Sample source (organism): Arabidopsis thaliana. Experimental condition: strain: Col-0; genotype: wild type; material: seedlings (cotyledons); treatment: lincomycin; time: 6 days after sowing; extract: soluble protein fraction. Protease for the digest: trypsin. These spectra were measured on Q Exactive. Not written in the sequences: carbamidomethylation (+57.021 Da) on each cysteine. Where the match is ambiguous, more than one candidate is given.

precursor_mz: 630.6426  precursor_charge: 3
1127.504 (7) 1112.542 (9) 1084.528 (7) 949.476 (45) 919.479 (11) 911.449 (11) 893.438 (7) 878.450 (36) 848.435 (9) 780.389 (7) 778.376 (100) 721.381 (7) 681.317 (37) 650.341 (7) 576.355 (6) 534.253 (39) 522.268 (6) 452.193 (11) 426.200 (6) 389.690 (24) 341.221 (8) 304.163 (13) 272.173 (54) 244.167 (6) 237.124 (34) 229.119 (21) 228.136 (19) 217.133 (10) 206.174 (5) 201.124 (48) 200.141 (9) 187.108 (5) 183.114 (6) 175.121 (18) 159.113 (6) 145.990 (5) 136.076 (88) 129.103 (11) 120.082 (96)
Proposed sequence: DLVVAHGADAYPFTEER (99%)
PTMs: none; Chemical formula: C84H124N22O28; Calculated mass: 1888.8955 Da; Matched intensity: 64%; Neutral mass: 1888.906 Da; Order not fixed by the main ion series: D1-L2, V3-A8, D9-A10, T14-E15
Annotation: {"175.121": "y1 +R", "304.163": "y2 +E", "534.253": "y4 +TE", "681.317": "y5 +F", "778.376": "y6 +P", "389.690": "y6(2+)", "1127.504": "y9 +DAY", "229.119": "b2 +DL", "949.476": "b10", "1112.542": "b11 +Y", "201.124": "a2", "120.082": "immonium F", "136.076": "immonium Y"}